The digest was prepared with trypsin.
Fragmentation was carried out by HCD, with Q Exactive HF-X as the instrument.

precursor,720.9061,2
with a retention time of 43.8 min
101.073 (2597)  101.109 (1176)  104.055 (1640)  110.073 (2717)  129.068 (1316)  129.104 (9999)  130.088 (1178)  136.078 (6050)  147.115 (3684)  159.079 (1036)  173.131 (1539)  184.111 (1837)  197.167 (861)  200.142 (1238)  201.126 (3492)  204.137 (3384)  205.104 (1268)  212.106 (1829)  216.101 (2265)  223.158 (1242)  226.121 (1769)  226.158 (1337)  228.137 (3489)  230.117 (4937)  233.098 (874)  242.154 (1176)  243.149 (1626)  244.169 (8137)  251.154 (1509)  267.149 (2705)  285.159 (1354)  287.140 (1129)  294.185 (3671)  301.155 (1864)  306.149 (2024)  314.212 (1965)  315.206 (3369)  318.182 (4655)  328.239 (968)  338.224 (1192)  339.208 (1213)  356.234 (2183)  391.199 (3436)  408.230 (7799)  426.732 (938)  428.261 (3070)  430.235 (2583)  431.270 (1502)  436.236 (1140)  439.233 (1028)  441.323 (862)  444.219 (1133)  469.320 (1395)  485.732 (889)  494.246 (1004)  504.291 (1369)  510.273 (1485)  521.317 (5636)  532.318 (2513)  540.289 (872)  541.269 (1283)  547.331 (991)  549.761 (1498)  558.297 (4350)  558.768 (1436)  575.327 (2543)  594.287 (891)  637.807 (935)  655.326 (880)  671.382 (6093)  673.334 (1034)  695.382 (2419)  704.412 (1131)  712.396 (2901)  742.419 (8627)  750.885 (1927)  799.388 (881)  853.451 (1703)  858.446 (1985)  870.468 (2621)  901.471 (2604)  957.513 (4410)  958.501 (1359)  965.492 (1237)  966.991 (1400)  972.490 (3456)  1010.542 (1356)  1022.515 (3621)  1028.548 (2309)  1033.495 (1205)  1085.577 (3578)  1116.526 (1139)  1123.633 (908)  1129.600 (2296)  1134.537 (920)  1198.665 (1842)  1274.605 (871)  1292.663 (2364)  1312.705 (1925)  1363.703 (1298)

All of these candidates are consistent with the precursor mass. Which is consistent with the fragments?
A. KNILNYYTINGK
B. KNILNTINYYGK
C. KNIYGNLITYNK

Candidate A: KNILNYYTINGK. Matching b and y ions: 16 for A, 10 for B and 6 for C.

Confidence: 99%
Peak labels: 129.10 y1-H2O+ | 136.08 imm. Y | 318.18 y3+ | 147.12 y1+ | 1085.58 y9+ | 972.49 y8+ | 204.14 y2+ | 712.40 precursor-NH3++ | 532.32 y5+ | 695.38 y6+ | 356.23 b3+ | 858.45 y7+ | 1312.71 y11+ | 301.16 y3-NH3+ | 1198.67 y10+ | 226.12 b2-NH3+ | 243.15 b2+ | 431.27 y4+ | 469.32 b4+ | 504.29 internal ILNY | 1010.54 b8+ | 285.16 internal ING | 541.27 internal YYTI | 339.21 b3-NH3+ | 338.22 b3-H2O+ | 130.09 y1-NH3+ | 101.11 a1+ | 328.24 a3+ | 1123.63 b9+ | 441.32 a4+
Another precursor seems to contribute: AGTMTTVHAYTASQALQDAPK, 3+, precursor 721.37. Ions: 129.07 b2+ | 230.12 b3+ | 244.17 y2+ | 315.21 y3+ | 430.24 y4+ | 558.30 y5+ | 671.38 y6+ | 742.42 y7+ | 799.39 b8+ | 957.51 y9+ | 1028.55 y10+ | 1033.50 b10+ | 1129.60 y11+ | 1134.54 b11+ | 1292.66 y12+ | 1363.70 y13+